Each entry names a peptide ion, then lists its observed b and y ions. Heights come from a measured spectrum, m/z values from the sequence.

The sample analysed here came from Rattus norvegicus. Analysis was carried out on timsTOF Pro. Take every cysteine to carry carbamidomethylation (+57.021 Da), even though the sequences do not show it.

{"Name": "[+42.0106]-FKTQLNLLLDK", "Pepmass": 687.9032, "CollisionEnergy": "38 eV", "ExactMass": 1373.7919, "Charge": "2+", "msms": [[262.140, 999, "y2"], [318.181, 683, "b2"], [375.224, 683, "y3"], [419.229, 206, "b3"], [488.308, 226, "y4"], [601.392, 503, "y5"], [715.435, 528, "y6"], [774.414, 380, "b6"], [828.519, 387, "y7"], [887.499, 239, "b7"], [956.578, 554, "y8"], [1057.625, 993, "y9"]]}

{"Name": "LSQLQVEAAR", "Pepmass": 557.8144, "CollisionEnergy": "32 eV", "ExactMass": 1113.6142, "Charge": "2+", "msms": [[246.156, 864, "y2"], [317.193, 68, "y3"], [329.182, 683, "b3"], [446.236, 879, "y4"], [545.304, 143, "y5"], [673.363, 999, "y6"], [786.447, 330, "y7"], [1001.537, 526, "y9"]]}

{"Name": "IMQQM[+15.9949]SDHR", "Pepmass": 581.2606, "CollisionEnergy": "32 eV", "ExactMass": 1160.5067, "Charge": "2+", "msms": [[245.132, 481, "b2"], [312.178, 782, "y2"], [373.190, 795, "b3"], [427.205, 650, "y3"], [501.249, 915, "b4"], [514.237, 831, "y4"], [648.284, 999, "b5"], [661.272, 746, "y5"], [735.316, 277, "b6"], [789.331, 481, "y6"], [850.343, 433, "b7"], [917.389, 951, "y7"], [1048.430, 518, "y8"]]}